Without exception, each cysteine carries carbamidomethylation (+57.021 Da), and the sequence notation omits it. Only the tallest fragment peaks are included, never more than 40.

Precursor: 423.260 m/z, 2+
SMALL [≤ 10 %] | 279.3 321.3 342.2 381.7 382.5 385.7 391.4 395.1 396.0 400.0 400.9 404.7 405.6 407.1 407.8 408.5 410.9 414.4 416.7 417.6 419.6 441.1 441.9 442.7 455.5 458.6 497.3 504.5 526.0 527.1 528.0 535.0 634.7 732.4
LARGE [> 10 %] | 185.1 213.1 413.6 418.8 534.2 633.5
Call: LVEIPFK (confidence 0.90)
Molecular formula: C42H68N8O10
Calculated monoisotopic mass: 844.5058 Da
Bond coverage: 4 of 6
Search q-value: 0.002
Neutral mass: 844.505 Da
Peak labels: {"185.1": "a2", "213.1": "b2", "342.2": "b3", "391.4": "y3", "455.5": "b4", "504.5": "y4", "633.5": "y5", "634.7": "y5 isotope", "732.4": "y6"}

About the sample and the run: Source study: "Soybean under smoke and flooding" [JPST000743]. The sample: organism: Glycine max. Digestion: trypsin. Note that the instrument was LTQ Orbitrap. The fragment scans are low resolution (about ±0.5 m/z).